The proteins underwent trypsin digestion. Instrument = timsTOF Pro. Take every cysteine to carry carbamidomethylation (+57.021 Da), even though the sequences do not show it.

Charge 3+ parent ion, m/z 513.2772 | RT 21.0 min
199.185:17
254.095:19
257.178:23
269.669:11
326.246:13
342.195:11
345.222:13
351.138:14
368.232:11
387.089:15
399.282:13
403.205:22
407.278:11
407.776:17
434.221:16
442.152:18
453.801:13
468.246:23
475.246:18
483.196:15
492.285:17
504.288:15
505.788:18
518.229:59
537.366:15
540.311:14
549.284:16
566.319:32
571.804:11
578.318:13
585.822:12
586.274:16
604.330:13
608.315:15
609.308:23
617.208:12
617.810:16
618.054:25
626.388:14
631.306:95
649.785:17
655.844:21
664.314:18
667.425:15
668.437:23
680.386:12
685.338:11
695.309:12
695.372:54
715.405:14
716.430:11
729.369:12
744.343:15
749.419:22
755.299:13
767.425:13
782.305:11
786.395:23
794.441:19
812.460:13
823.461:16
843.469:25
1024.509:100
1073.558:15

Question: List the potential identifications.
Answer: INPAAVEVLLDNNR 0.90

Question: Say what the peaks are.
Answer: 403.205 y3 +NNR, 518.229 y4 +D, 631.306 y5 +L, 843.469 y7 +VL, 571.804 y10++ +AVE, 655.844 y12++ +PA, 566.319 b6, 695.372 b7 +E, 794.441 b8 +V, 468.246 int. PAAVE